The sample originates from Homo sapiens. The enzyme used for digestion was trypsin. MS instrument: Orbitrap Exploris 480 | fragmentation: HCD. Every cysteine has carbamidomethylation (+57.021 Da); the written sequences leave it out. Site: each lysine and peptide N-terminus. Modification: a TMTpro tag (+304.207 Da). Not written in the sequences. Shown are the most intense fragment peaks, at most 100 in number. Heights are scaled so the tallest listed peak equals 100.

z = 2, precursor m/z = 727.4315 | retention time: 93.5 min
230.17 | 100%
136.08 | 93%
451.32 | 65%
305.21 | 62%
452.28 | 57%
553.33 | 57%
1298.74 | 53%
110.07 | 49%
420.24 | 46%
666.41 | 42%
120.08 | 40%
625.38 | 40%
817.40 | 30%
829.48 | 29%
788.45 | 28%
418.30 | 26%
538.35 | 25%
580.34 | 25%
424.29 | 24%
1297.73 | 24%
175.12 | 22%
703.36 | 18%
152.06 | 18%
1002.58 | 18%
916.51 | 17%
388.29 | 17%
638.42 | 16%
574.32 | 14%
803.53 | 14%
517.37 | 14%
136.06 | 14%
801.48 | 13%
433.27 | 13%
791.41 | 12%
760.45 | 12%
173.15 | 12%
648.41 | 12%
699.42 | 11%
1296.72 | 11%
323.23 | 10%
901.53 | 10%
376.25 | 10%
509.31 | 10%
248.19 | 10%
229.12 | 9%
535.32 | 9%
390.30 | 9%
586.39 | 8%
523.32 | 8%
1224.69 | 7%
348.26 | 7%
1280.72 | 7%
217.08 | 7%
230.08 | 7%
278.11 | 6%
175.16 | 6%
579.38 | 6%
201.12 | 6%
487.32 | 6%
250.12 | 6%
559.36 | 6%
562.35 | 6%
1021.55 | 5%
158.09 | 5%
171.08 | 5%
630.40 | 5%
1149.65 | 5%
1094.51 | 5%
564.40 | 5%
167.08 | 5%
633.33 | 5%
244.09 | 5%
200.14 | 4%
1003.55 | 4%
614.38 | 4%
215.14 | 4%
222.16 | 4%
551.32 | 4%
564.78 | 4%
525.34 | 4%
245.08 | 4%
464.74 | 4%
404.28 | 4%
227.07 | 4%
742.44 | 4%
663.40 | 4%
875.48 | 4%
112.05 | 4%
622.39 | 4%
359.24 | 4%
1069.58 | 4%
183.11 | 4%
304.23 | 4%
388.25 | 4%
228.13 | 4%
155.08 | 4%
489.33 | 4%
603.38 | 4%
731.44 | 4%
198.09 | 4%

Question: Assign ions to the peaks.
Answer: 451.32 y1 +K, 538.35 y2 +S, 625.38 y3 +S, 788.45 y4 +Y, 901.53 y5 +L, 1002.58 y6 +T, 452.28 b1 +F, 553.33 b2 +T, 666.41 b3 +L, 829.48 b4 +Y, 916.51 b5 +S, 535.32 b2-H2O, 648.41 b3-H2O, 424.29 a1, 525.34 a2, 638.42 a3, 801.48 a4, 120.08 F immonium, 136.08 Y immonium, 305.21 cleaved tag

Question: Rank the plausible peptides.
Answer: FTLYSSK
Conf.: 0.99

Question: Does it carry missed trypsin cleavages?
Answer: Missed sites: 0.